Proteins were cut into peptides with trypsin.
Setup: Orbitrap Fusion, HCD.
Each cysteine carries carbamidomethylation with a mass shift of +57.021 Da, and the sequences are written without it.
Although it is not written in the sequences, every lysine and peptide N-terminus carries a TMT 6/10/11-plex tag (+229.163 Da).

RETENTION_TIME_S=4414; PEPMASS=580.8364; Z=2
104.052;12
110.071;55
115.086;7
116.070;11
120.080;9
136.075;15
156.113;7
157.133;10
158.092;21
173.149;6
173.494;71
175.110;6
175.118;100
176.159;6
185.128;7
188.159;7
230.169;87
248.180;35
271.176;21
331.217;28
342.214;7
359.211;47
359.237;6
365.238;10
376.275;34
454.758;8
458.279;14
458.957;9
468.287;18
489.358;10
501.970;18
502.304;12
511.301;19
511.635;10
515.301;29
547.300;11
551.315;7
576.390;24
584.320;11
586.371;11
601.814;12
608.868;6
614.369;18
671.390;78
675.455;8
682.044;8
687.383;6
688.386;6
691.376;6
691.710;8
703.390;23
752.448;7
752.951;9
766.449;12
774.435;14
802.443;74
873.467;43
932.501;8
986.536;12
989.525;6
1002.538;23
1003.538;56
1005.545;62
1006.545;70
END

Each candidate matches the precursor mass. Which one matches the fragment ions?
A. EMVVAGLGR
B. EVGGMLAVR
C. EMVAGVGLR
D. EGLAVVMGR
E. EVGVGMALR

(E)

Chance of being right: 0.99
Peak identities: 104.05: imm M, 158.09: y1-NH3, 175.12: y1, 230.17: cleaved tag, 271.18: y2-NH3, 331.22: a1, 342.21: y3-NH3, 359.21: b1, 359.24: y3, 458.28: b2, 515.30: b3, 547.30: y5, 586.37: a4, 614.37: b4, 671.39: b5, 703.39: y7, 873.47: b7